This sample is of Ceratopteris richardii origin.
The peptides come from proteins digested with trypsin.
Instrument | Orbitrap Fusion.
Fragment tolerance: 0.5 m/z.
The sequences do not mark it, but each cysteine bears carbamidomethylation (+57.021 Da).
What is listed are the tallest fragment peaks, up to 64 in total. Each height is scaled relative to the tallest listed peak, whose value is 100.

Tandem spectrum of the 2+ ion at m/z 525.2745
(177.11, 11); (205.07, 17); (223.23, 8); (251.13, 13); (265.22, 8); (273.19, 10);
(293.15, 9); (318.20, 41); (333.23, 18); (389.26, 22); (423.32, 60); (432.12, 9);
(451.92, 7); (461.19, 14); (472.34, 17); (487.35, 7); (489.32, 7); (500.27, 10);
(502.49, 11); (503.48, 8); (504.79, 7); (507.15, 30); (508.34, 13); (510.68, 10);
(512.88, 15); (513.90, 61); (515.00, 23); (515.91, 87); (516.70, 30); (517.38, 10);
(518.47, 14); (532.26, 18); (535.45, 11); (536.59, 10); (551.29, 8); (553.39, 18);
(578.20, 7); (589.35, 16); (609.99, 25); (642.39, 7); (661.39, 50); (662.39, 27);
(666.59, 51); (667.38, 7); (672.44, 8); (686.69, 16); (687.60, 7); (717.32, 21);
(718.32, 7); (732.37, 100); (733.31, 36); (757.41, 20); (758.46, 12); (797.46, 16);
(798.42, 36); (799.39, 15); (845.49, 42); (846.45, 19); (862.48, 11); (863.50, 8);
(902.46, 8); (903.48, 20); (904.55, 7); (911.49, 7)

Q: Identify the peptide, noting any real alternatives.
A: GFLAEAQWK
How sure: confident

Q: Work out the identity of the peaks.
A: 333.23 y2+; 461.19 y3+; 532.26 y4+; 661.39 y5+; 732.37 y6+; 845.49 y7+; 423.32 y7++; 205.07 b2+; 318.20 b3+; 389.26 b4+; 589.35 b6+; 717.32 b7+; 903.48 b8+; 500.27 b5-H2O+; 177.11 a2+; 515.91 p-H2O++; 662.39 y5+ 13C; 718.32 b7+ 13C; 733.31 y6+ 13C; 846.45 y7+ 13C; 904.55 b8+ 13C

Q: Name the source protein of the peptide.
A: Uncharacterized protein (KP509_02G069000, A0A8T2V6X2), residues 411 to 419.

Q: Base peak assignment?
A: For m/z 732.37, the assignment is y6+: the last 6 residues (AEAQWK), charge 1+.